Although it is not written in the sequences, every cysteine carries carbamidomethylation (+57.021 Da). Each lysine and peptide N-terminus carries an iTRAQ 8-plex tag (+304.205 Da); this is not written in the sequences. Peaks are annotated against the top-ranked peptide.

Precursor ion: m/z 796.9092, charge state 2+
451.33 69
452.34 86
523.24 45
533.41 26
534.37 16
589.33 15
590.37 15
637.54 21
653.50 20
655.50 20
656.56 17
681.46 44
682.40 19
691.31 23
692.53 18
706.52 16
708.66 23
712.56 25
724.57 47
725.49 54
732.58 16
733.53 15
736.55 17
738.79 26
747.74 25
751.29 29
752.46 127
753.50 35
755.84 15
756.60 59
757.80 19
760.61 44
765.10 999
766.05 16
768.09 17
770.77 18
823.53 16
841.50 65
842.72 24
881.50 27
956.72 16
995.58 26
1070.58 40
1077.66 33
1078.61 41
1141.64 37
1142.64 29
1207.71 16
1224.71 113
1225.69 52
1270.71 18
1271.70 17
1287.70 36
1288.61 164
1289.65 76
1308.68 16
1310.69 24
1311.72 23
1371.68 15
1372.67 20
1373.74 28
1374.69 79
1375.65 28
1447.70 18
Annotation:
mz,ion
451.33,y1
712.56,y3
841.50,y4
1070.58,y6
1141.64,y7
452.34,b1
523.24,b2
637.54,b3
752.46,b4
881.50,b5
995.58,b6
753.50,b4 isotope
Candidate: FANDENM(+15.99)K (very likely)
Elemental formula: C54[13C]14H109N17[15N]2O22S
Calculated mass: 1591.8126 Da
Precursor error: -5.5 ppm
Cleavages seen: 7 of 7
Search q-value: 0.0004
Residues whose order the peaks leave open: none

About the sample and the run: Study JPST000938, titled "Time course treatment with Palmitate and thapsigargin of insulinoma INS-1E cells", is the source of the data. Taxonomy: Rattus rattus. The sample: material: INS-1E insulinoma cells; strain: INS-1E. Digestion: trypsin. For these measurements the instrument was LTQ Orbitrap Velos and fragmentation was done by CID. Fragment masses are of low resolution, good to about 0.5 m/z.